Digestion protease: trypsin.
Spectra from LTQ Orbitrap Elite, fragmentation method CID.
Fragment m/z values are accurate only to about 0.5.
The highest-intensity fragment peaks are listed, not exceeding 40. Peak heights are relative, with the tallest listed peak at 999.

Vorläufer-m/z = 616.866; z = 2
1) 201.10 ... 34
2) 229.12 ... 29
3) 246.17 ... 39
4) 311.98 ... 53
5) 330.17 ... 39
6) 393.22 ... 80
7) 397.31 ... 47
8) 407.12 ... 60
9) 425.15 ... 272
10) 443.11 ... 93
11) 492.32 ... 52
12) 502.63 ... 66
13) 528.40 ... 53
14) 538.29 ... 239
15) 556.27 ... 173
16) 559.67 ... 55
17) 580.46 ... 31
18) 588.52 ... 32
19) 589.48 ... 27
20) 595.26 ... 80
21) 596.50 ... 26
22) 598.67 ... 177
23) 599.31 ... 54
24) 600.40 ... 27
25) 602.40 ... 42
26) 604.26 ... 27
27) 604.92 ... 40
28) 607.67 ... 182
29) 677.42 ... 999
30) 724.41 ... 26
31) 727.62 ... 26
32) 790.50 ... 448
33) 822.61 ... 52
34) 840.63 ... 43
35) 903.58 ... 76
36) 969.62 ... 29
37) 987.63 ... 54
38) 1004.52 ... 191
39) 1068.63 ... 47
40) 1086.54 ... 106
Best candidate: EVTLLGQVFVK (99%)
Mods: none
Molecular formula: C58H97N13O16
Matched intensity: 80%
Bonds covered: 8 of 10
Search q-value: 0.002
Measured neutral mass: 1231.717 Da
Order not fixed by the main ion series: E1-V2, G6-Q7
Interpreted peaks:
1) 201.10 ... 34 (a2)
2) 229.12 ... 29 (?)
3) 246.17 ... 39 (y2)
4) 311.98 ... 53 (?)
5) 330.17 ... 39 (b3)
6) 393.22 ... 80 (y3)
7) 397.31 ... 47 (?)
8) 407.12 ... 60 (?)
9) 425.15 ... 272 (b4-H2O)
10) 443.11 ... 93 (b4)
11) 492.32 ... 52 (y4)
12) 502.63 ... 66 (?)
13) 528.40 ... 53 (a5)
14) 538.29 ... 239 (b5-H2O)
15) 556.27 ... 173 (b5)
16) 559.67 ... 55 (?)
17) 580.46 ... 31 (?)
18) 588.52 ... 32 (?)
19) 589.48 ... 27 (?)
20) 595.26 ... 80 (b6-H2O)
21) 596.50 ... 26 (?)
22) 598.67 ... 177 (?)
23) 599.31 ... 54 (?)
24) 600.40 ... 27 (?)
25) 602.40 ... 42 (y5-H2O)
26) 604.26 ... 27 (?)
27) 604.92 ... 40 (?)
28) 607.67 ... 182 (p-H2O^2)
29) 677.42 ... 999 (y6)
30) 724.41 ... 26 (b7-NH3)
31) 727.62 ... 26 (?)
32) 790.50 ... 448 (y7)
33) 822.61 ... 52 (b8-H2O)
34) 840.63 ... 43 (b8)
35) 903.58 ... 76 (y8)
36) 969.62 ... 29 (b9-H2O)
37) 987.63 ... 54 (?)
38) 1004.52 ... 191 (y9)
39) 1068.63 ... 47 (b10-H2O)
40) 1086.54 ... 106 (b10)